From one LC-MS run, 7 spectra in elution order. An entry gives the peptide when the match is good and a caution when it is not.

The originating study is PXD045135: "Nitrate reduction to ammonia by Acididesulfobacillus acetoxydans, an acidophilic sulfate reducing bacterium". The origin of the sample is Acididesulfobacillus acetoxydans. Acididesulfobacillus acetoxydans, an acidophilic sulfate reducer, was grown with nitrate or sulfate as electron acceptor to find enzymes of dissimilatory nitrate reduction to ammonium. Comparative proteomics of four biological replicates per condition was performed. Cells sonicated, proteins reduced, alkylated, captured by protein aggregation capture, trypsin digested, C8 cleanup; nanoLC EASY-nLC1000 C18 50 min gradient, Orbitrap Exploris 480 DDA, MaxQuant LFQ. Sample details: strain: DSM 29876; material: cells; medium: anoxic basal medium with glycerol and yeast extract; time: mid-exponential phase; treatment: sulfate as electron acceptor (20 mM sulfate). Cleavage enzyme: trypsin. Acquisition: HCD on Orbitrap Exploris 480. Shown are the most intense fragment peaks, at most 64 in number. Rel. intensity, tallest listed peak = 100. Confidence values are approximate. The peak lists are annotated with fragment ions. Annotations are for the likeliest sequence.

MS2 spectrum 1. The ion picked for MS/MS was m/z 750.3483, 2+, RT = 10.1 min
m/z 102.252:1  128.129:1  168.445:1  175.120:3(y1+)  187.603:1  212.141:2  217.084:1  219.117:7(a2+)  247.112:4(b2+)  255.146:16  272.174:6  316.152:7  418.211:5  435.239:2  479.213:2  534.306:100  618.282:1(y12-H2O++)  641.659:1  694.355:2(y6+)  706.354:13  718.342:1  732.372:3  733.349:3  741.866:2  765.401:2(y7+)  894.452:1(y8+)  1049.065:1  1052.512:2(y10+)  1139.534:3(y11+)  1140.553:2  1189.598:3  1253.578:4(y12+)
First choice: M[Oxidation]VNSGTEATM[Oxidation]SALR [0.90]

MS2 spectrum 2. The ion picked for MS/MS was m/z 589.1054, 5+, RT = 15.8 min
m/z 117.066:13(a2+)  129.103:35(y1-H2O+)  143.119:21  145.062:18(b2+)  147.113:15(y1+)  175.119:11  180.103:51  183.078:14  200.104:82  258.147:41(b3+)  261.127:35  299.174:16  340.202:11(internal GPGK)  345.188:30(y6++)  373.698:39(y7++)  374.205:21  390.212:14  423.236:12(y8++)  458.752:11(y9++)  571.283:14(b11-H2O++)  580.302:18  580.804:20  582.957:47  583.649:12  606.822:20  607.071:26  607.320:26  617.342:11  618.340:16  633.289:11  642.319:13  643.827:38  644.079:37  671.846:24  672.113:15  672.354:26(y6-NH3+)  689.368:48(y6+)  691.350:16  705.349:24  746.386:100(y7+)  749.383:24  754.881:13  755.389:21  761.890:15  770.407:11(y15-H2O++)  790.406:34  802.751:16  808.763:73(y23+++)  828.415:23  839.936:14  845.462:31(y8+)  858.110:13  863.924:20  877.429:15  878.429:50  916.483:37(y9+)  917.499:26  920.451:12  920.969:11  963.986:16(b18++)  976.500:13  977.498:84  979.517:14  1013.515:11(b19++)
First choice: SGIIM[Oxidation]PDTAKEKPQEGEVVAVGPGKMEK [0.90]

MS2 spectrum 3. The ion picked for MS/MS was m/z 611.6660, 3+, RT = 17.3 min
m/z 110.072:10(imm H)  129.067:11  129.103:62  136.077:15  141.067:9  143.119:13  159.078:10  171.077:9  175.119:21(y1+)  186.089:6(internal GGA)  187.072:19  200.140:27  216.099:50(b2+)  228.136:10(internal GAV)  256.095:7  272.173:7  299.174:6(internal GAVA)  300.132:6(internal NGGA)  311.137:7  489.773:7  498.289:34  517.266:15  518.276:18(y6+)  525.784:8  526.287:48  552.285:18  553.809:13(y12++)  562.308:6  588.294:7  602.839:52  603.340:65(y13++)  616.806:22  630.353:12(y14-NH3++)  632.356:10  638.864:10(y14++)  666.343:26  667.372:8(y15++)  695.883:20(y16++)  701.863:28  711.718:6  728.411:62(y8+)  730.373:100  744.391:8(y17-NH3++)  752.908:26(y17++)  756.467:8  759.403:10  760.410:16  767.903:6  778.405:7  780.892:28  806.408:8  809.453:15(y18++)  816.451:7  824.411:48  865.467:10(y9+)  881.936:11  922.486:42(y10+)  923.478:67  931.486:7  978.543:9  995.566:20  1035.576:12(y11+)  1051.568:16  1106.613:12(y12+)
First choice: TNLNGGAVALGHPIGASGAR [0.99]

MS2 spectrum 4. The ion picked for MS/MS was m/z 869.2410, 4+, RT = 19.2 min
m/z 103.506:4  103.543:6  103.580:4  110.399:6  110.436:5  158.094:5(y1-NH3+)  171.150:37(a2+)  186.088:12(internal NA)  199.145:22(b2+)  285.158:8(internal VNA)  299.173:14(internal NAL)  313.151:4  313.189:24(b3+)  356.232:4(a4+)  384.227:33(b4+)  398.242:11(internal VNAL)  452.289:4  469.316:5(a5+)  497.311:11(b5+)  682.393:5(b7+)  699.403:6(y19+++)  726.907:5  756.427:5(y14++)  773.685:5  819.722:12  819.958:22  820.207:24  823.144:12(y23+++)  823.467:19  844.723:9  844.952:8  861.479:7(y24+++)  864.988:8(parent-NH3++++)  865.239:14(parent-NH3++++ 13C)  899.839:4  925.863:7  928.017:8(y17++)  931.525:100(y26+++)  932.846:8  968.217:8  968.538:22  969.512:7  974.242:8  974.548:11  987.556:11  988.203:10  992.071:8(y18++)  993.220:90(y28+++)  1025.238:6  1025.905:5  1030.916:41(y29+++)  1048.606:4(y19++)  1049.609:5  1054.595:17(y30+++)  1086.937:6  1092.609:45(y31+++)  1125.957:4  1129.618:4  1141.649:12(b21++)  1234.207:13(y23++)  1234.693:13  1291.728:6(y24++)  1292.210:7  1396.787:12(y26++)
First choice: VVNALGQPIDGKGEIKTNKYRPIESPAPGVVAR [0.90]

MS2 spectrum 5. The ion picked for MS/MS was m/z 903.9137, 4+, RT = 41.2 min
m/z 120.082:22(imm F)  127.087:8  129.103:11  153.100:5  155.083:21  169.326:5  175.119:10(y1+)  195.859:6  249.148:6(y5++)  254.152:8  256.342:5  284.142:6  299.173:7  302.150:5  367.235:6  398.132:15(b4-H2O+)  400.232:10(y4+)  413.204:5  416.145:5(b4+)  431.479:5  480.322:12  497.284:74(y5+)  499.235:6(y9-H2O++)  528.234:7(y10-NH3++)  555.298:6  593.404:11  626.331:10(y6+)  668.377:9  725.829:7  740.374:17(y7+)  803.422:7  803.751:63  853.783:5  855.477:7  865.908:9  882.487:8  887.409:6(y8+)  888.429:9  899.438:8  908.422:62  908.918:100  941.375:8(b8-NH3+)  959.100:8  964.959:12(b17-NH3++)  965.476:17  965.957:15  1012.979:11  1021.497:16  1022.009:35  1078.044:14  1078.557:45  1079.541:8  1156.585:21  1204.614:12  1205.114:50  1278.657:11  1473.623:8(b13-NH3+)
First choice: EGNDLWNEMKESGVIDKMSMVFGQM[Oxidation]NEPPGAR [0.55]; other [0.45]

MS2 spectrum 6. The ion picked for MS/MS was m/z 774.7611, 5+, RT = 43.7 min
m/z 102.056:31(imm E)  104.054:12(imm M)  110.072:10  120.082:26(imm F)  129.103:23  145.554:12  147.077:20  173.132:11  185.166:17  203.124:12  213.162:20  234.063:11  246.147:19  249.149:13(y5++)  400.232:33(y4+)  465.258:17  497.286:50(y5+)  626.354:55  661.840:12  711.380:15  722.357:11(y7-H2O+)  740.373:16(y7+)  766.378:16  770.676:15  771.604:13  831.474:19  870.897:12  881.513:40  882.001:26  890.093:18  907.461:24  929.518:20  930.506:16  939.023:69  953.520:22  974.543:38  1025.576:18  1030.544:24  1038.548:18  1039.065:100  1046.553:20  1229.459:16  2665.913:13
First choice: TREGNDLWNEMKESGVIDKMSMVFGQM[Oxidation]NEPPGAR [0.20]; TREGNDLWNEM[Oxidation]KESGVIDKMSMVFGQMNEPPGAR [0.15]; TREGNDLWNEMKESGVIDKMSM[Oxidation]VFGQMNEPPGAR [0.10]; TREGNDLWNEMKESGVIDKM[Oxidation]SMVFGQMNEPPGAR [0.10]; other [0.45]
The peaks do not settle the modification site.

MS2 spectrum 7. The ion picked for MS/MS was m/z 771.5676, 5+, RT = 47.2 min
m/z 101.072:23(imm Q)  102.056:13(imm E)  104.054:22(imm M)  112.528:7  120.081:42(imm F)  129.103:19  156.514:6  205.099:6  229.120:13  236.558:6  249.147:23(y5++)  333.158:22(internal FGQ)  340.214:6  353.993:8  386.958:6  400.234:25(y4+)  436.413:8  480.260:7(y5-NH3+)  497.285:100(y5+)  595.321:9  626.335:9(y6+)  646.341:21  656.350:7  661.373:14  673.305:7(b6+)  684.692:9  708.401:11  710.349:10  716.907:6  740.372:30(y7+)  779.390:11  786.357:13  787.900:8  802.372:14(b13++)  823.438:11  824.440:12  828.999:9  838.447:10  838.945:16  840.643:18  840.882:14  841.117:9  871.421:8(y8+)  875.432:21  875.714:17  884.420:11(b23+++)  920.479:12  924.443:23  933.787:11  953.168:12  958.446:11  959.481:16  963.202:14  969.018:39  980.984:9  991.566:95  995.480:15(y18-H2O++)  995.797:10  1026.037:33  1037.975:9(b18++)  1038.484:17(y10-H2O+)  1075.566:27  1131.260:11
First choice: TREGNDLWNEMKESGVIDKMSMVFGQMNEPPGAR [0.60]; other [0.40]